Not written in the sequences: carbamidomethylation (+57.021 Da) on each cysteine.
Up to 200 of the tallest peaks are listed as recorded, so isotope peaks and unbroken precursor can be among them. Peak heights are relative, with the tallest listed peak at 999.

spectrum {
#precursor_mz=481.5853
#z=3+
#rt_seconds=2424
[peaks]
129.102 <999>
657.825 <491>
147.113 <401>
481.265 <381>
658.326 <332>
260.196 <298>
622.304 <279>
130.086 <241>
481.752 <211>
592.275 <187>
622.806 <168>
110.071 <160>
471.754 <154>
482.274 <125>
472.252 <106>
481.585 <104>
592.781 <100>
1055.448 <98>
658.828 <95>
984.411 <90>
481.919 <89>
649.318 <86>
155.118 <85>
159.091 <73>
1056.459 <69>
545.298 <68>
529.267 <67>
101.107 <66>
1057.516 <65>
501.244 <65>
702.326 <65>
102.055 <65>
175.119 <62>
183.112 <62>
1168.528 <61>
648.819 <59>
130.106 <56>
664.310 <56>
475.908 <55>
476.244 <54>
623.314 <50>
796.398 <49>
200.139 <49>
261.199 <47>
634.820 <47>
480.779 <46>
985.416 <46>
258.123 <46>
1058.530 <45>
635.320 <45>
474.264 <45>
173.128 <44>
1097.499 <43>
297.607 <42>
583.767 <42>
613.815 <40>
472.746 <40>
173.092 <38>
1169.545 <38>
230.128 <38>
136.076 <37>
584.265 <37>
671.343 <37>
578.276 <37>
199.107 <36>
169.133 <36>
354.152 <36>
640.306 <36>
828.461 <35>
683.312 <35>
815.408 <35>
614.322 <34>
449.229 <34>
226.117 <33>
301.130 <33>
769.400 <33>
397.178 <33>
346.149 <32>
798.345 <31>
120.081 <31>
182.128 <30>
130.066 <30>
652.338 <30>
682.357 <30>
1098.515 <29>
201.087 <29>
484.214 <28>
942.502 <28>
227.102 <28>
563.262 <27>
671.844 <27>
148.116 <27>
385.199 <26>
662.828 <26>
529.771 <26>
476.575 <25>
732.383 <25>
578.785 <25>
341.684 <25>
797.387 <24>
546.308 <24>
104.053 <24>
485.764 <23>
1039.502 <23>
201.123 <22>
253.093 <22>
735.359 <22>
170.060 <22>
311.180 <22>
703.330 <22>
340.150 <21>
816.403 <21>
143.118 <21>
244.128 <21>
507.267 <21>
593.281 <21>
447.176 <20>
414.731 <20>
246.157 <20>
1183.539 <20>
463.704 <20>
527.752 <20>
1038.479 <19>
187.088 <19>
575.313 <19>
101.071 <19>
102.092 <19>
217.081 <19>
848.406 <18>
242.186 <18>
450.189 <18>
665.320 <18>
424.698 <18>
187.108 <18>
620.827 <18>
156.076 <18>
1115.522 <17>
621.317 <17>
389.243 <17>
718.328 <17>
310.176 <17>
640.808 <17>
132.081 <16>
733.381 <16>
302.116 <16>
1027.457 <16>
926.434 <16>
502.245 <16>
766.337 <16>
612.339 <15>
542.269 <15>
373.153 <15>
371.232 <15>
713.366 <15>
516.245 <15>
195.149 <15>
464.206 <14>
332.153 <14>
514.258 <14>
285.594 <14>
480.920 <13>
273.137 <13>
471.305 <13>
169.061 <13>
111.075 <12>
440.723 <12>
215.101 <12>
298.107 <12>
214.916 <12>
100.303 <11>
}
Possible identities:
1) KAWDNPRGEELK (confidence 0.99)
Mods: none
Molecular formula: C63H99N19O20
Precursor error: +1.9 ppm
Share of listed intensity explained: 58%
Bonds covered: 8 of 11
Stretches of unproven order: P6-E9
Fragment ions: a1 at 101.107, imm. E at 102.055, y1-H2O at 129.102, y1-NH3 at 130.086, y1-H2O isotope at 130.106, y1 at 147.113, y1 isotope at 148.116, imm. W at 159.091, b2-H2O at 182.128, b2-NH3 at 183.112, b2 at 200.139, internal AW-CO at 230.128, y2-H2O at 242.186, internal AW at 258.123, y2 at 260.196, y2 isotope at 261.199, internal WD at 302.116, internal PRG at 311.180, y3-H2O at 371.232, internal AWD at 373.153, y3 at 389.243, y7 2+ at 414.731, y8 2+ at 471.754, y8 2+ isotope at 472.252, prec-NH3 3+ at 475.908, prec-NH3 3+ isotope at 476.244, prec-NH3 3+ 2nd isotope at 476.575, prec 3+ at 481.585, prec 3+ isotope at 481.919, b4-NH3 at 484.214, b4 at 501.244, b4 isotope at 502.245, b9 2+ at 527.752, y9 2+ at 529.267, y9 2+ isotope at 529.771, b10-NH3 2+ at 583.767, b10-NH3 2+ isotope at 584.265, b10 2+ at 592.275, b10 2+ isotope at 592.781, b10 2+ 2nd isotope at 593.281, y10 2+ at 622.304, y10 2+ isotope at 622.806, y10 2+ 2nd isotope at 623.314, b11-NH3 2+ at 640.306, b11-NH3 2+ isotope at 640.808, b11 2+ at 648.819, y11-NH3 2+ at 649.318, y11 2+ at 657.825, y11 2+ isotope at 658.326, y11 2+ 2nd isotope at 658.828, y7 at 828.461, y8 at 942.502, y9-H2O at 1039.502, y9 at 1057.516, b10 at 1183.539

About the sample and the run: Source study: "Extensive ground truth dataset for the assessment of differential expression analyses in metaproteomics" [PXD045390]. Proteolysis was carried out with trypsin. Precursors were fragmented using HCD; instrument: Orbitrap Exploris 480.